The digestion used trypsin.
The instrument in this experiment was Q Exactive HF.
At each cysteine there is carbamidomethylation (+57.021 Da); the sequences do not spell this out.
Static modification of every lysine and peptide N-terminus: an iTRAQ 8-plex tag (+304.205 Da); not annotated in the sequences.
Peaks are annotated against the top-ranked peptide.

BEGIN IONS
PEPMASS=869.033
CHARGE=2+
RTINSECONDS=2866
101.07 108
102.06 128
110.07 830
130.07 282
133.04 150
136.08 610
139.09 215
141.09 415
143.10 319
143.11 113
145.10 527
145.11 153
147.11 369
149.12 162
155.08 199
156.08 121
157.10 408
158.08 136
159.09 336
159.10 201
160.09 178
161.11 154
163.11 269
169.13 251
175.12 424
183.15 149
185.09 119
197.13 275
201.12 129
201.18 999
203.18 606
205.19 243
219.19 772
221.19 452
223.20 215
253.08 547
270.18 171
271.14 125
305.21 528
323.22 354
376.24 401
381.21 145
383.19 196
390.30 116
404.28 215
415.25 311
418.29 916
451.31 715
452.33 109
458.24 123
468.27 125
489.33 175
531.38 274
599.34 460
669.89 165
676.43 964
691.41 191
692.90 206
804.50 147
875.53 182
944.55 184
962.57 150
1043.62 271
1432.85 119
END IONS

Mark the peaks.
immonium C(cam) = 133.04 | a1 = 390.30 | b1 = 418.29 | y1 = 451.31 | int. LCIA = 458.24 | b2 = 531.38 | y4 = 676.43 | b3 = 691.41 | b4 = 804.50 | b5 = 875.53 | b6-H2O = 944.55 | b6 = 962.57 | b7-H2O = 1043.62

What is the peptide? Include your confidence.
  LLCIASVPGAK (prob. 99%)

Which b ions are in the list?
b1, b2, b3, b4, b5 and b6.

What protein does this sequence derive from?
JNK-interacting protein 3 (C7M84_007113, A0A3R7QCD3), residues 713 to 723 (not unique: other genes encoding it, 1).

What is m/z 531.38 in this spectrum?
The ion at m/z 531.38 is b2, corresponding to the first 2 residues (LL), charge 1+.

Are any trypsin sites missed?
No site was missed.